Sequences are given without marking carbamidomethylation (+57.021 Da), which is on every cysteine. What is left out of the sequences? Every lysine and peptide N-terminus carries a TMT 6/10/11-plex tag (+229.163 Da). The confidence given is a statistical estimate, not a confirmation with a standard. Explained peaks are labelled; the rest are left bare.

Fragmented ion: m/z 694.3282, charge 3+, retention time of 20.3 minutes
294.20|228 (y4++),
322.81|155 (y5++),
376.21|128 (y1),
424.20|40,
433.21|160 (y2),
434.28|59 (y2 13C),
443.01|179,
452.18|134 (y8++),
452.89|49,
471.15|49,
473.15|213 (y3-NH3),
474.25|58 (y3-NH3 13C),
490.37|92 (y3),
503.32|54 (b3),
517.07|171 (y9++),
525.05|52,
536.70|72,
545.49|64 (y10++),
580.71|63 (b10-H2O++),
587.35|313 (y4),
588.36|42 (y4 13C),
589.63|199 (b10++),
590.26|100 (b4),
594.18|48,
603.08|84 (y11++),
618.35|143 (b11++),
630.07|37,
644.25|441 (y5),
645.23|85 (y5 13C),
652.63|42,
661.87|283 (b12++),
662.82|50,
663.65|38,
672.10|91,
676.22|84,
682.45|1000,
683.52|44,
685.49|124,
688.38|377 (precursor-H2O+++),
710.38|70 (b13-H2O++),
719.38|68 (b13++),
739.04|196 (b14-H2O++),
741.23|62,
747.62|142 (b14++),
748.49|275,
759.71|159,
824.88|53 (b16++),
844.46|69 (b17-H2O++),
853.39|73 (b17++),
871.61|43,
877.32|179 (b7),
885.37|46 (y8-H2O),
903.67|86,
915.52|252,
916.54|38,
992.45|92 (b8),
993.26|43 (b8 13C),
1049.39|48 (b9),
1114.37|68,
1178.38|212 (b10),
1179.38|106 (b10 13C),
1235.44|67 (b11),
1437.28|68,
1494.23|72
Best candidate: DSASSAEDGEGSDGPGGK
Est. probability: 0.99
Intensity explained: 62% | Backbone bonds with an ion: 13 of 17 | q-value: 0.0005

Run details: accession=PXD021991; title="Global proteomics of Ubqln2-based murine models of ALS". Organisms in this study: Homo sapiens and Mus musculus. Experimental condition: material: hippocampus; tmt channels: Ubqln2 knockout and wild type littermates mixed; method: TMT10-plex SPS-MS3, Orbitrap Fusion; fraction: 4. Proteolysis: trypsin. The experiment used CID for fragmentation. MS2 resolution: low (0.5 m/z tolerance).